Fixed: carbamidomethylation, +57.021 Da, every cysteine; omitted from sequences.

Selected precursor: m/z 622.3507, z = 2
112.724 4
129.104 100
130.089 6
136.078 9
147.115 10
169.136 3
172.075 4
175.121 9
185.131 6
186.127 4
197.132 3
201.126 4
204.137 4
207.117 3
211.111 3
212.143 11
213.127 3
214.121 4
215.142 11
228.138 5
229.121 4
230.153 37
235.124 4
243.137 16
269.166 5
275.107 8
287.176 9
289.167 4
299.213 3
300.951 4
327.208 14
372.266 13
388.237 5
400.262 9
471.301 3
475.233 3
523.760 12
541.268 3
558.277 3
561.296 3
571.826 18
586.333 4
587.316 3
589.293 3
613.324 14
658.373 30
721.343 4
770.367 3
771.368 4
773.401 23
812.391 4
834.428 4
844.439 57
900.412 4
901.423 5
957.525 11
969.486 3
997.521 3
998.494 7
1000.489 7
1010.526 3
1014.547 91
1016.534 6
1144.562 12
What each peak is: [(172.075, "GN internal"), (175.121, "y1"), (185.131, "IA internal"), (186.127, "KG internal"), (212.143, "b2-H2O"), (213.127, "b2-NH3"), (214.121, "NV internal"), (230.153, "b2"), (269.166, "b3-H2O"), (287.176, "b3"), (289.167, "y2"), (299.213, "KGI internal"), (372.266, "a4"), (388.237, "y3"), (400.262, "b4"), (471.301, "b5"), (571.826, "y11(2+)"), (586.333, "b6"), (658.373, "y6"), (773.401, "y7"), (844.439, "y8"), (957.525, "y9"), (997.521, "y10-NH3"), (1014.547, "y10")]
Assignment: TKGIADGNVVNR 99%
Molecular formula: C51H90N18O18
Mass error: +15.1 ppm
Share of listed intensity explained: 53%
Bond coverage: 9 of 11
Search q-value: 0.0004
Protein: Aspartyl-tRNA amidotransferase (CKN69_09715, A0A2R7ZZX7)
Residues: 129-140
Protein's organism: Carnobacterium divergens
Residues whose order the peaks leave open: G7-V9

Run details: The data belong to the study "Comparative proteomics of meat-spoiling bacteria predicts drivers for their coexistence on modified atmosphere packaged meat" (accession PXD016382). Sample conditions: material: bacterial cells; medium: meat simulation medium; time: exponential growth phase. The protease used was trypsin. The peptide ions were fragmented by HCD; the mass spectrometer was Q Exactive HF-X.